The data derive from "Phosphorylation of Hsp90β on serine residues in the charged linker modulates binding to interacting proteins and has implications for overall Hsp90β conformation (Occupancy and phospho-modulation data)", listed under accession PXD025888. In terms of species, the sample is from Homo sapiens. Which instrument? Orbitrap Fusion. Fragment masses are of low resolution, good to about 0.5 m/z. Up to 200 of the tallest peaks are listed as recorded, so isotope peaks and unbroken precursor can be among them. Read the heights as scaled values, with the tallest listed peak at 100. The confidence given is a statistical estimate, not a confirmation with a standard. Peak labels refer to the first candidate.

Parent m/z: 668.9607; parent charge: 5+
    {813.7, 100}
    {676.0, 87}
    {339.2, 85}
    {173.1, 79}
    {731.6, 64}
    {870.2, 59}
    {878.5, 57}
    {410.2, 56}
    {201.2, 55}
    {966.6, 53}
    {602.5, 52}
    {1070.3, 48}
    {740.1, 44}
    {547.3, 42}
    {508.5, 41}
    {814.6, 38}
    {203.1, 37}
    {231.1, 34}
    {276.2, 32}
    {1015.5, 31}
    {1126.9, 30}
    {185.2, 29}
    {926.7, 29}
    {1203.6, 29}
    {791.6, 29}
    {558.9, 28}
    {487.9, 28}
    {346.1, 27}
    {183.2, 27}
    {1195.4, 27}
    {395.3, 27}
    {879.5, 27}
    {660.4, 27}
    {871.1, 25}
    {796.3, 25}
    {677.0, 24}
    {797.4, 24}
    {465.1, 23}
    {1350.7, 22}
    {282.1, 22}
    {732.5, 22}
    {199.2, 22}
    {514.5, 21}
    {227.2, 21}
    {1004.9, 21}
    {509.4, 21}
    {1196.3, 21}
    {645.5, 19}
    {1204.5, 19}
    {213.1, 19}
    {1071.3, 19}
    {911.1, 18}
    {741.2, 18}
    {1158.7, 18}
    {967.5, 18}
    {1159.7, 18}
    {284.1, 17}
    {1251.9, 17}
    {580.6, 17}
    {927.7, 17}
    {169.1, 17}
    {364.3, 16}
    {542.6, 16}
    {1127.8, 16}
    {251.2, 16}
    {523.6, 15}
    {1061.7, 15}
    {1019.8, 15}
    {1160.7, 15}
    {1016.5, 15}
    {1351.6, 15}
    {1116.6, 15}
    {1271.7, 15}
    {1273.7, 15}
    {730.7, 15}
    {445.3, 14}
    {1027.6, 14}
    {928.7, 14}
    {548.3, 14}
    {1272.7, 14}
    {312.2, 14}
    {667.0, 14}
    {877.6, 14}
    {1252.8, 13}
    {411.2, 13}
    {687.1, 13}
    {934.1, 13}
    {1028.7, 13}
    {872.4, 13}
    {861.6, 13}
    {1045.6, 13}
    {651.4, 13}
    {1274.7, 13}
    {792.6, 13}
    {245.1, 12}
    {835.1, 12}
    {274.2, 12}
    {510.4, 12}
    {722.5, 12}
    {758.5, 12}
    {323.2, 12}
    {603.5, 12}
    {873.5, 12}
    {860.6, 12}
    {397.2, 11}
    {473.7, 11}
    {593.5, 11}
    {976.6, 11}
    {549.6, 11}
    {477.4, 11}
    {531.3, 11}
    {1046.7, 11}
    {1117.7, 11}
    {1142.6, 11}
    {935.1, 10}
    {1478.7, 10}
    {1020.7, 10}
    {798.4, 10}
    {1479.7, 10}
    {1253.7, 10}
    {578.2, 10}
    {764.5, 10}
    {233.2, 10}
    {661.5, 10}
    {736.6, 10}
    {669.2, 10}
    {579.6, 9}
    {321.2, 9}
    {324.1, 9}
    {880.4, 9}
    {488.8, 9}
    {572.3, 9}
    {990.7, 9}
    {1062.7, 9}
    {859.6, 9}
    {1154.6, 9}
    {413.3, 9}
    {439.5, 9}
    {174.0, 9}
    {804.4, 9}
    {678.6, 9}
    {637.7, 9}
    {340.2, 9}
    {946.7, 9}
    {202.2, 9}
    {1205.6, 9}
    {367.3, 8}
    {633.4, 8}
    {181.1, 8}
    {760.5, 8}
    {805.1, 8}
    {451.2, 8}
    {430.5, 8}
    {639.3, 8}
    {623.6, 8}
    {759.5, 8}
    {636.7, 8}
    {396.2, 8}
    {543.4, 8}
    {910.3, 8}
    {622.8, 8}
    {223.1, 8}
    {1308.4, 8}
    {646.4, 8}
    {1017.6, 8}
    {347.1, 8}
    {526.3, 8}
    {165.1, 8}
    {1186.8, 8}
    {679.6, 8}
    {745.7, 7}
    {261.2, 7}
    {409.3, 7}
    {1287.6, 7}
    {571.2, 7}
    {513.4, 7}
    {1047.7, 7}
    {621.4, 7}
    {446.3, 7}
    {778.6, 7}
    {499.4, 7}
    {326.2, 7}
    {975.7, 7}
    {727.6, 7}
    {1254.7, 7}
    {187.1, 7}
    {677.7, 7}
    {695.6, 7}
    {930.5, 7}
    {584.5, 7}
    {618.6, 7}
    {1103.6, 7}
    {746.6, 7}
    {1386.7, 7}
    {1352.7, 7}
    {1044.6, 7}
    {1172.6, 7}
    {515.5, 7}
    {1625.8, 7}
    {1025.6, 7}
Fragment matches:
| m/z | ion |
|---|---|
| 185.2 | y1 +R[+10.0083] |
| 339.2 | y3 +PG |
| 410.2 | y4 +A |
| 547.3 | y5 +H |
| 660.4 | y6 +L |
| 878.5 | y8 +SM |
| 1015.5 | y9 +H |
| 508.5 | y9++ |
| 1116.6 | y10 +T |
| 1203.6 | y11 +S |
| 1350.7 | y12 +F |
| 676.0 | y12++ |
| 1478.7 | y13 +Q |
| 740.1 | y13++ |
| 1625.8 | y14 +F |
| 813.7 | y14++ |
| 870.2 | y15++ +L |
| 926.7 | y16++ +L |
| 1019.8 | y18++ +SV |
| 1070.3 | y19++ +T |
| 1126.9 | y20++ +L |
| 1195.4 | y21++ +H |
| 1251.9 | y22++ +L |
| 1308.4 | y23++ +I |
| 966.6 | y26+++ +PAL |
| 201.2 | b2 +VT |
| 445.3 | b4 +ED |
| 321.2 | y3-H2O |
| 183.2 | b2-H2O |
| 312.2 | b3-H2O |
| 173.1 | a2 |
| 411.2 | y4 13C |
| 548.3 | y5 13C |
| 661.5 | y6 13C |
| 879.5 | y8 13C |
| 1016.5 | y9 13C |
| 1117.7 | y10 13C |
| 1204.5 | y11 13C |
| 1351.6 | y12 13C |
| 1479.7 | y13 13C |
Interpretation: VTEDPALILHLTSVLLFQFSTHSMLHAPGR[+10.0083] (0.99)
Molecular formula: C146[13C]6H240N36[15N]4O42S
Cleavages seen: 22 of 29
Protein: E3 UFM1-protein ligase 1 (UFL1, O94874)
Residues: 678-707
Measured neutral mass: 3339.767 Da